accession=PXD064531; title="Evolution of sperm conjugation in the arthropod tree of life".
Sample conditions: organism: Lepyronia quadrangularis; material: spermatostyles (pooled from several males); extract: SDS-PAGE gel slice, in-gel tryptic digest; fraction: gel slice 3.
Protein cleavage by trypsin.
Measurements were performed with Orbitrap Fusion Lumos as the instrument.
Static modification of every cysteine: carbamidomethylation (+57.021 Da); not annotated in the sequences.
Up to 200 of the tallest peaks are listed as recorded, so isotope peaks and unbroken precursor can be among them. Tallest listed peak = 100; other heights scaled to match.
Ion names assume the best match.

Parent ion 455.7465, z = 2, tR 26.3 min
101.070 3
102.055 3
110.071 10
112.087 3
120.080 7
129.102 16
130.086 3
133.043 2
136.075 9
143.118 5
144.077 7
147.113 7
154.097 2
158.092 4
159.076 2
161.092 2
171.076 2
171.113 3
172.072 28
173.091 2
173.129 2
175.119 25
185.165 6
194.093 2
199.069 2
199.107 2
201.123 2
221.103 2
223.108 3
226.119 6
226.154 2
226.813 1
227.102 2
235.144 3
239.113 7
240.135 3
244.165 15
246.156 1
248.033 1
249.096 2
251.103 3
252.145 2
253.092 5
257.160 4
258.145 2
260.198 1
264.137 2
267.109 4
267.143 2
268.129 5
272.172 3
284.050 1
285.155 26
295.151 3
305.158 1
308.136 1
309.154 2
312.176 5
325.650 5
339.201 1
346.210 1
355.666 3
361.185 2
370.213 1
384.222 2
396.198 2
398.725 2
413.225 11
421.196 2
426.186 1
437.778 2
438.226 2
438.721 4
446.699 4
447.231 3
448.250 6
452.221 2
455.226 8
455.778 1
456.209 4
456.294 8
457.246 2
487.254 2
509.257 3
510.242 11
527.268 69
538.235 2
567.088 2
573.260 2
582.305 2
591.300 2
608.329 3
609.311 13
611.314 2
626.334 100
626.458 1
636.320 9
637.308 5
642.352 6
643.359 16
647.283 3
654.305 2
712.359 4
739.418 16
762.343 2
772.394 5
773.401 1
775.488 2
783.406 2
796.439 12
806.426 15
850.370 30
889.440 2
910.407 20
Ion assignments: -
Putative peptide: unassigned
Neutral mass: 909.478 Da